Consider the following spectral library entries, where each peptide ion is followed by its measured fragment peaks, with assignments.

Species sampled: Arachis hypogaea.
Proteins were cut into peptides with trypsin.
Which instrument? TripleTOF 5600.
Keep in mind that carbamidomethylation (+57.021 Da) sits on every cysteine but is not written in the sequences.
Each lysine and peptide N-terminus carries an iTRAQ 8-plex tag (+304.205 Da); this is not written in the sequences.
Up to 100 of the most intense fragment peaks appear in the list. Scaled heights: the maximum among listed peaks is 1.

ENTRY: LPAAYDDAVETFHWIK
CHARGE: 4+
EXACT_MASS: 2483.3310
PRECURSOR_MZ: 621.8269
m/z|RA|Ion
110.068|0.16|immonium H
136.075|0.59|immonium Y
139.088|0.08|
141.100|0.11|
143.107|0.07|
145.099|0.10|
147.106|0.08|
159.087|0.08|
166.100|0.08|
169.096|0.17|
201.183|0.36|
203.182|0.07|
205.193|0.07|
215.118|0.07|
219.199|0.08|
231.063|0.13|
240.135|0.09|int(PAA)
245.126|0.07|
255.089|0.07|
285.131|0.08|
296.153|0.09|
302.098|0.13|int(DDA)
304.213|0.05|
304.230|0.12|
305.202|0.04|
305.216|0.10|
312.146|0.04|
324.147|0.07|
355.155|0.07|
360.167|0.06|
368.166|0.04|
378.165|0.04|int(ETF)
386.193|0.11|
390.303|0.14|a1
394.114|0.06|
394.137|0.05|
395.123|0.04|
401.158|0.05|
404.283|0.05|
417.276|0.04|
417.309|0.07|
418.291|1.00|b1
419.160|0.04|
419.216|0.07|
419.309|0.13|
437.235|0.06|
444.271|0.05|y4(2+)
451.309|0.35|
451.331|0.15|
465.160|0.04|int(AYDD)
469.215|0.04|
487.229|0.04|
497.226|0.05|
500.214|0.04|
502.253|0.03|
503.236|0.04|
515.358|0.04|b2
518.223|0.03|int(PAAYD)
533.316|0.03|
548.388|0.03|
557.300|0.03|
558.379|0.07|
559.243|0.03|
564.385|0.10|
564.407|0.21|y2
584.358|0.04|
585.385|0.03|
586.275|0.03|
586.372|0.18|
586.392|0.17|b3
586.413|0.06|
606.407|0.03|
629.407|0.04|
632.855|0.03|y7(2+)
633.254|0.10|int(PAAYDD)
657.407|0.15|
657.432|0.19|b4
677.338|0.03|
701.314|0.05|
718.411|0.03|
729.404|0.03|
750.472|0.21|y3
750.526|0.03|
752.383|0.03|
766.423|0.03|y10-H2O(2+)
775.917|0.03|
778.382|0.04|
800.355|0.06|
816.404|0.03|
831.452|0.03|
832.923|0.03|y11(2+)
833.475|0.03|
887.363|0.03|
887.538|0.15|y4
915.386|0.05|
1034.600|0.03|y5
1099.573|0.04|
1121.574|0.05|b8
1363.772|0.04|y8
1645.793|0.04|
Match confidence: 99%

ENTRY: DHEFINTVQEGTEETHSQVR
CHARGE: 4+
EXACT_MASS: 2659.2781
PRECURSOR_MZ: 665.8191
m/z|RA|Ion
110.069|1.00|
136.074|0.24|
141.096|0.36|
143.107|0.24|
145.099|0.36|
145.111|0.28|
147.109|0.24|
162.092|0.31|
163.098|0.43|
163.111|0.43|
175.121|0.33|y1
201.182|0.84|
219.191|0.63|
221.196|0.25|
259.095|0.24|
279.152|0.26|b2(2+)
303.202|0.14|
305.207|0.38|
308.146|0.12|
311.170|0.19|
323.216|0.31|
323.234|0.26|
324.113|0.12|
352.159|0.14|
355.151|0.14|
362.233|0.11|
363.195|0.12|
371.165|0.15|
376.254|0.21|
381.151|0.19|
394.185|0.15|
404.281|0.55|
417.197|0.11|
418.295|0.37|
420.228|0.43|
420.257|0.19|
433.265|0.26|
434.236|0.21|
451.303|0.41|
451.320|0.48|
451.340|0.12|
456.193|0.12|
461.290|0.12|
463.285|0.14|
468.282|0.12|
489.246|0.27|
489.284|0.19|y4
508.331|0.12|
517.375|0.12|
522.348|0.24|
529.309|0.14|a2
547.296|0.15|
548.387|0.12|
557.306|0.31|b2
562.359|0.12|
579.311|0.11|
581.307|0.16|b7(2+)
592.365|0.12|
597.325|0.17|
600.340|0.12|
603.380|0.12|
606.369|0.13|
626.355|0.19|
634.362|0.12|
645.419|0.27|
651.380|0.12|
652.324|0.12|
657.352|0.16|
672.340|0.12|
686.332|0.46|
686.347|0.32|b3
696.391|0.14|
705.438|0.11|
721.343|0.12|
724.332|0.12|
727.391|0.21|y6
733.400|0.15|
779.421|0.15|
811.428|0.16|
833.417|0.29|b4
833.422|0.32|
838.413|0.14|b12(2+)
848.403|0.25|
856.420|0.19|
857.397|0.15|
864.421|0.12|
887.519|0.13|
893.410|0.14|
926.501|0.12|
928.397|0.21|
962.543|0.15|
1008.557|0.17|
1066.485|0.12|
1085.546|0.15|
1143.515|0.17|
1143.551|0.20|y10
1163.543|0.12|
1272.595|0.22|y11
1383.610|0.14|y12-NH3
1469.810|0.13|
Match confidence: 99%